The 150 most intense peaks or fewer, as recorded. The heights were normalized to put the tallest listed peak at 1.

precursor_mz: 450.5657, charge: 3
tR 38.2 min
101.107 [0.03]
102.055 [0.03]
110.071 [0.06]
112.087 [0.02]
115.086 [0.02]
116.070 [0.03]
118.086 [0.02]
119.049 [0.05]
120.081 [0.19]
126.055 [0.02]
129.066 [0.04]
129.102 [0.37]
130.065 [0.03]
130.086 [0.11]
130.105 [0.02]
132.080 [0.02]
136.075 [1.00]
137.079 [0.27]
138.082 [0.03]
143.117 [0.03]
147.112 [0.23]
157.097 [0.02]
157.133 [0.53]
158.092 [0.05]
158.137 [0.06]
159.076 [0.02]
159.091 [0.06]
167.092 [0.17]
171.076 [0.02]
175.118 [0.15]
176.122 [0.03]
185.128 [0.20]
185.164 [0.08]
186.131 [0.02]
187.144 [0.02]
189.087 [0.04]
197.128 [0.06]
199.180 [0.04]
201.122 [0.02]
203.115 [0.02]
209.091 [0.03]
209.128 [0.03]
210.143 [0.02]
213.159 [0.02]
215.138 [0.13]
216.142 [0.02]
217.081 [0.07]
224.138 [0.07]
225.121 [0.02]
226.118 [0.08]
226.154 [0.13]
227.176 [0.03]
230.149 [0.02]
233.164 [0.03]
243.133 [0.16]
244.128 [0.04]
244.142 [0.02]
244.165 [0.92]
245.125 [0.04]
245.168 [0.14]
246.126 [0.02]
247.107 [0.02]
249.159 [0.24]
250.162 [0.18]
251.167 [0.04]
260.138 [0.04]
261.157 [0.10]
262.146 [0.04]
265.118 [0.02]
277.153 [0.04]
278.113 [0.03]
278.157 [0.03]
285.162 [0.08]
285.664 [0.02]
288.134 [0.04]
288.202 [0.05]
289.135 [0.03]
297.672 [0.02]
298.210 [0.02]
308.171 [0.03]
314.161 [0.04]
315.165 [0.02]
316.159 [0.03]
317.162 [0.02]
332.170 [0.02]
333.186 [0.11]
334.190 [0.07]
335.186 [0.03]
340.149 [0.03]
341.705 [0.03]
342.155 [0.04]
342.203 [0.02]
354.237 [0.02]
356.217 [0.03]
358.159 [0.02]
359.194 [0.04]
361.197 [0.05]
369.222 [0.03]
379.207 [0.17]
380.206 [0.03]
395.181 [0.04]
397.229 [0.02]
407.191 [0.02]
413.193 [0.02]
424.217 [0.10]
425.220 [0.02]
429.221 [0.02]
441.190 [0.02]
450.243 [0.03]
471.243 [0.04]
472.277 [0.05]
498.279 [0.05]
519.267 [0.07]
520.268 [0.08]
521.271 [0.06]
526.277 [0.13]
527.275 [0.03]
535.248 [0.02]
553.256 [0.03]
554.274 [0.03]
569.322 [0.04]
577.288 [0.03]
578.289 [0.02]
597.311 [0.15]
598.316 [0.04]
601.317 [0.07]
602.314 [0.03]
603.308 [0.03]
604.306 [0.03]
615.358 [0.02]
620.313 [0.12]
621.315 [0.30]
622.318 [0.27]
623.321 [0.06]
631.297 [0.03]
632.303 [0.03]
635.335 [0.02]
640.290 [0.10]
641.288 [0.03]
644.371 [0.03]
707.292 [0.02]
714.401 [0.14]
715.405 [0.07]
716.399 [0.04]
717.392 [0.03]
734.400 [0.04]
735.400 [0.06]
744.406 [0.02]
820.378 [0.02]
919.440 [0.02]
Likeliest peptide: ALH(+57.02)FAISEYNK
Probability correct: 65%
Next best: (+57.02)-ALHFAISEYNK (confidence 25%)
These differ only in where the modification sits.
Neutral mass: 1348.675 Da
Annotated peaks, taking the likeliest candidate:
m/z 101.107: immonium K
m/z 102.055: immonium E
m/z 110.071: immonium H
m/z 120.081: immonium F
m/z 129.102: y1-H2O
m/z 130.086: y1-NH3
m/z 130.105: y1-H2O iso1
m/z 136.075: immonium Y
m/z 137.079: immonium Y iso1
m/z 138.082: immonium Y iso2
m/z 147.112: y1
m/z 157.133: a2
m/z 158.137: a2 iso1
m/z 185.128: b2
m/z 186.131: b2 iso1
m/z 244.128: y2-NH3
m/z 261.157: y2
m/z 361.197: b3-H2O
m/z 379.207: b3
m/z 407.191: y3-NH3
m/z 413.193: internal H(+57.02)FA
m/z 424.217: y3
m/z 425.220: y3 iso1
m/z 498.279: a4
m/z 526.277: b4
m/z 535.248: y4-H2O
m/z 553.256: y4
m/z 597.311: b5
m/z 598.316: b5 iso1
m/z 640.290: y5
m/z 641.288: y5 iso1

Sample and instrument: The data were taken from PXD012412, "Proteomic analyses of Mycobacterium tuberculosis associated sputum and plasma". The study's record names Mycobacterium tuberculosis and Homo sapiens. Conditions of this sample: extract: FASP tryptic digest. Digestion of the proteins employed trypsin. Instrument and fragmentation method: Q Exactive, HCD.